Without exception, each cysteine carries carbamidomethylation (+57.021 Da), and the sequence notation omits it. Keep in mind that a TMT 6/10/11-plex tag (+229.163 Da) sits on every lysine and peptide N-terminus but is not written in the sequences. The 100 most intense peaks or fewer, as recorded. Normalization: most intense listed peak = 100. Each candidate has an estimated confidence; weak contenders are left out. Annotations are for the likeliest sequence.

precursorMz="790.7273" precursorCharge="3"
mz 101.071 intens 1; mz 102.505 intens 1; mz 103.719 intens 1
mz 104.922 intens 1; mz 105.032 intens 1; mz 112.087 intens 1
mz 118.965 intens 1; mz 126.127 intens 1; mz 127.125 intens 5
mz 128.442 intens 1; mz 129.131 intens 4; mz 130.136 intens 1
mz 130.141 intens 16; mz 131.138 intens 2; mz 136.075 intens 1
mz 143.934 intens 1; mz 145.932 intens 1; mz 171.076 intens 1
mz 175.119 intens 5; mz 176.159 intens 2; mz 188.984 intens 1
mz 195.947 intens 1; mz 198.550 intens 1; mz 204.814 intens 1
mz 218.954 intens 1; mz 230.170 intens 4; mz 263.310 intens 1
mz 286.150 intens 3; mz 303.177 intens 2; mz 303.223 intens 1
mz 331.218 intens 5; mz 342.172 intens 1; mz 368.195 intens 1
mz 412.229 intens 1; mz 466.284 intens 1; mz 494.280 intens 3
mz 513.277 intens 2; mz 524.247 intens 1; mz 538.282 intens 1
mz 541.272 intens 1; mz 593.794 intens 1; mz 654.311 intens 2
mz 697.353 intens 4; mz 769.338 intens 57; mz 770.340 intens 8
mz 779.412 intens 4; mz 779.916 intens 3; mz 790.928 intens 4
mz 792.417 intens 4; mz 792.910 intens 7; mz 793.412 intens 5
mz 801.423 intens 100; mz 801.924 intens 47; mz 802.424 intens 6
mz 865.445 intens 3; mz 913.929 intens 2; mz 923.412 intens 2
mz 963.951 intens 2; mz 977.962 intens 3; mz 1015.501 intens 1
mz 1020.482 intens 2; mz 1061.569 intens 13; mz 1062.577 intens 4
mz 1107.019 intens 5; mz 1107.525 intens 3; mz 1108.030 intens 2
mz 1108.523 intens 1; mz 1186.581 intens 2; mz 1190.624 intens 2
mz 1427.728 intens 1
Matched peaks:
m/z 175.119: y1
m/z 303.177: y2
m/z 865.445: y7
m/z 1061.569: y9
m/z 1190.624: y10
m/z 801.423: y14 2+
m/z 1020.482: y17 2+
m/z 331.218: b1
m/z 494.280: b2
m/z 654.311: b3
m/z 769.338: b4
m/z 923.412: b6
m/z 913.929: b14 2+
m/z 977.962: b15 2+
m/z 286.150: y2-NH3
m/z 792.417: y14-H2O 2+
m/z 792.910: y14-NH3 2+
m/z 303.223: a1
m/z 466.284: a2
m/z 412.229: internal PGTR
m/z 541.272: internal PGTRE
m/z 101.071: Q immonium
m/z 112.087: R-NH3 immonium
m/z 136.075: Y immonium
m/z 230.170: whole tag
m/z 126.127: tag reporter
m/z 127.125: tag reporter
m/z 129.131: tag reporter
m/z 130.136: tag reporter
m/z 130.141: tag reporter
m/z 131.138: tag reporter
m/z 770.340: b4 isotope
m/z 793.412: y14-NH3 2+ isotope
m/z 801.924: y14 2+ isotope
m/z 802.424: y14 2+ 2nd isotope
m/z 1062.577: y9 isotope
Peptide call: TYCDPGTREPVTYGQLQR (99%)
Mods: only the fixed ones; Monoisotopic mass: 2369.1637 Da; Bond coverage: 12 of 17; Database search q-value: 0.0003; Source protein: Plectin (PYGM, A0ABI7VTX6); Location: 3566-3583; Taxon: Felis catus

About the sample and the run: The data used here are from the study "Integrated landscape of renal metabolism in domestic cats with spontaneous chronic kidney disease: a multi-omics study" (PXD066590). Organism(s): Felis catus. Proteolysis was carried out with trypsin. Spectra were acquired on Orbitrap Fusion Lumos.